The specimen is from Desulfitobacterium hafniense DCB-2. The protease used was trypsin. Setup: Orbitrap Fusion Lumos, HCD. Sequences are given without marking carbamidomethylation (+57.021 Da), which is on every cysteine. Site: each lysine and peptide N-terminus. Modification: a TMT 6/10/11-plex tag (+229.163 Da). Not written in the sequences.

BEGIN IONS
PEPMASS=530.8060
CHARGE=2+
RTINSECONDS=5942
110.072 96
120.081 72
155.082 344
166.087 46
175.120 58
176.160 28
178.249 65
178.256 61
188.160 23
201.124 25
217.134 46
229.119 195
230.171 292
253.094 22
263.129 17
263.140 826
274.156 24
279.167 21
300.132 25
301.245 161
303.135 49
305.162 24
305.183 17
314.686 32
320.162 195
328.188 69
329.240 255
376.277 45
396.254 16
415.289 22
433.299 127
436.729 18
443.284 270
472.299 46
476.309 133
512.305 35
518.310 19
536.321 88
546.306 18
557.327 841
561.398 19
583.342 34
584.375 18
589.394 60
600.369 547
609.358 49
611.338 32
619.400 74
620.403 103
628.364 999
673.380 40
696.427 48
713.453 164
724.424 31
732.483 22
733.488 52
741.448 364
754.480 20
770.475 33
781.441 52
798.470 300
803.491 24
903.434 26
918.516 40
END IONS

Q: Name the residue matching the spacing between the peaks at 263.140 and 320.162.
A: Subtraction gives 57.022, which matches the residue mass of glycine (G) (57.021).

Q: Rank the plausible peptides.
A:
- VNNALGPF, probability 99%

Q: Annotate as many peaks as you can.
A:
y1	166.087
y2	263.140
y3	320.162
b1	329.240
b2	443.284
b3	557.327
b4	628.364
b5	741.448
b6	798.470
b4-NH3	611.338
b5-NH3	724.424
b6-NH3	781.441
a1	301.245
a2	415.289
a4	600.369
a5	713.453
a6	770.475
int GP	155.082
int NNA	300.132
immonium F	120.081
whole tag	230.171

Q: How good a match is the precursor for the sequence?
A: Taking 530.8031 as the calculated m/z, the error equals +5.5 ppm.